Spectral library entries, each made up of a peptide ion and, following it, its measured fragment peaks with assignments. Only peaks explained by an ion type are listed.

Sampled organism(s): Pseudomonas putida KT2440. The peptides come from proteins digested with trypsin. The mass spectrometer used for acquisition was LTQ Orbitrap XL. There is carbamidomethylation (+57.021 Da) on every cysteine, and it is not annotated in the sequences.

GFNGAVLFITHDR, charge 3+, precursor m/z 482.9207
120.081 [100] = imm F / 177.102 [91] = a2 / 788.403 [42] = y6 / 901.484 [31] = y7 / 243.108 [28] = NGA internal / 641.334 [27] = y5
528.252 [26] = y4 / 175.119 [17] = y1 / 172.071 [11] = NG internal / 205.097 [11] = b2 / 451.247 [7] = y7++ / 228.134 [7] = GAV internal
427.203 [6] = y3 / 1000.545 [4] = y8 / 394.707 [2] = y6++ / 342.176 [2] = NGAV internal
P(correct): 99%

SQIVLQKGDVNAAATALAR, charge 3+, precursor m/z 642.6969
216.098 [100] = b2 / 602.361 [37] = y6 / 673.400 [30] = y7 / 329.182 [23] = b3 / 1129.585 [18] = y12 / 285.155 [17] = VNA internal
744.447 [15] = y8 / 430.276 [15] = y4 / 531.326 [12] = y5 / 175.118 [11] = y1 / 858.484 [10] = y9 / 341.215 [10] = QIV internal
799.463 [10] = y16++ / 684.869 [9] = y14-NH3++ / 214.118 [5] = VN internal / 749.922 [5] = y15++ / 629.348 [4] = y13++
P(correct): 99%

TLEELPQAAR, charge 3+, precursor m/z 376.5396
86.097 [100] = imm L/I / 187.144 [64] = a2 / 317.192 [41] = y3 / 175.119 [40] = y1 / 271.655 [33] = y5++ / 542.303 [32] = y5
445.250 [24] = y4 / 215.139 [23] = b2 / 84.045 [17] = imm E-H2O / 428.225 [16] = y4-NH3 / 263.142 [16] = y5-NH3++ / 259.092 [13] = EE internal
101.071 [8] = imm Q / 102.055 [4] = imm E
P(correct): 99%